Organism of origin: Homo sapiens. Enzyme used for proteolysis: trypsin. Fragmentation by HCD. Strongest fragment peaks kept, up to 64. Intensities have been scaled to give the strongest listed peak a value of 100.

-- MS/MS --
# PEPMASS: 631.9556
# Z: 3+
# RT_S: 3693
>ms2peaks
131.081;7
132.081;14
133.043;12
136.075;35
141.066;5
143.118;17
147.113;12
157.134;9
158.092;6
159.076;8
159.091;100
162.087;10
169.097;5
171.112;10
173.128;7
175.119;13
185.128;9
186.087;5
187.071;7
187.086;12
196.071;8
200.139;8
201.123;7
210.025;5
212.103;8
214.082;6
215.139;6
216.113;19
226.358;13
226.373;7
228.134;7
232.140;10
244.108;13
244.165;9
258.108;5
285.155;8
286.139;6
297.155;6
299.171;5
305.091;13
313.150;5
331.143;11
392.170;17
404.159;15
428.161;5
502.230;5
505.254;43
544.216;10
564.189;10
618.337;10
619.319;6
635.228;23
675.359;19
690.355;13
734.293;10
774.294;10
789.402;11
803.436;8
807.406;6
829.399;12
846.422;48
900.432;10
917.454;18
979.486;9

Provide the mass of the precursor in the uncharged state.
It comes to 1892.845 Da, via (m/z − 1.00728) × 3.

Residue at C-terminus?
Arginine (R).

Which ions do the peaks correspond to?
imm(W) = 159.091 | y8 = 846.422 | y4 = 505.254 | b5 = 635.228 | y6 = 675.359 | GW-CO internal = 216.113 | y9 = 917.454 | y3 = 392.170 | AV-CO internal = 143.118 | b3 = 404.159 | b2 = 305.091 | y1 = 175.119 | GW internal = 244.108 | imm(C(cam)) = 133.043 | y8-NH3 = 829.399 | y7 = 789.402 | VC[+57.0215]A internal = 331.143 | y2 = 232.140 | AV internal = 171.112 | y9-NH3 = 900.432 | b6 = 734.293 | b4 = 564.189 | y5 = 618.337 | NGI internal = 285.155 | AVG internal = 228.134 | y1-NH3 = 158.092

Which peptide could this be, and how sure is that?
[+57.0215]-SC[+57.0215]VC[+57.0215]AVGWAGNGILC[+57.0215]GR
How sure: highly likely, 90%

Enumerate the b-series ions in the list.
b2, b3, b4, b5 and b6.

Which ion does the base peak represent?
The identity of the m/z 159.091 peak is imm(W): the immonium ion of tryptophan.